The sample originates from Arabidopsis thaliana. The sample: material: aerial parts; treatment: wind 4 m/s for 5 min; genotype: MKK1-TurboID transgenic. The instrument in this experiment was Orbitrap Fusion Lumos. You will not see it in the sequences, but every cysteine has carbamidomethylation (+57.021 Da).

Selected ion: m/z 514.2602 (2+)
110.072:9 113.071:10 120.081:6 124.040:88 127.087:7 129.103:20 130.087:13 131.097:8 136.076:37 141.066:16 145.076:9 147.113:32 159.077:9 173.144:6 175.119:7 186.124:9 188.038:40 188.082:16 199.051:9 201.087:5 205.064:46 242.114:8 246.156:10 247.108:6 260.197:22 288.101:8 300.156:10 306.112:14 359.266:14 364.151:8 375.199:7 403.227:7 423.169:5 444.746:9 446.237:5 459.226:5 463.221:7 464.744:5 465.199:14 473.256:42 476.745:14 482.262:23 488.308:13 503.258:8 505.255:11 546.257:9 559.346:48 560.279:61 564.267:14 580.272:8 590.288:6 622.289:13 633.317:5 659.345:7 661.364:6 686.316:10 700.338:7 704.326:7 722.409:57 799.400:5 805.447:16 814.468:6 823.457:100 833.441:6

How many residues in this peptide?
It contains 9 residues.

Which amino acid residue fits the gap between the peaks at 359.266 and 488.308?
The residue mass of glutamate (E) is 129.043, which matches the gap of 129.042.

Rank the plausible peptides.
GM(+15.99)TYAEVIK (99%)

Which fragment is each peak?
129.103 [y1-H2O] | 130.087 [y1-NH3] | 136.076 [Y immonium] | 141.066 [b2-CH4SO] | 147.113 [y1] | 201.087 [AE internal] | 205.064 [b2] | 242.114 [b3-CH4SO] | 260.197 [y2] | 288.101 [b3-H2O] | 300.156 [AEV internal] | 306.112 [b3] | 359.266 [y3] | 364.151 [YAE internal] | 403.227 [y7-H2O 2+] | 463.221 [YAEV internal] | 465.199 [TYAE internal] | 476.745 [y8-H2O 2+] | 482.262 [parent-CH4SO 2+] | 488.308 [y4] | 505.255 [parent-H2O 2+] | 559.346 [y5] | 704.326 [b7-CH4SO] | 722.409 [y6] | 805.447 [y7-H2O] | 823.457 [y7]

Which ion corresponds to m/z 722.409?
That's y6 at m/z 722.409, in other words the last 6 residues (YAEVIK), charge 1+.

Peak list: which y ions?
y1, y2, y3, y4, y5, y6 and y7.

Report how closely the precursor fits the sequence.
The deviation from the calculated m/z of 514.2601 is +0.3 ppm.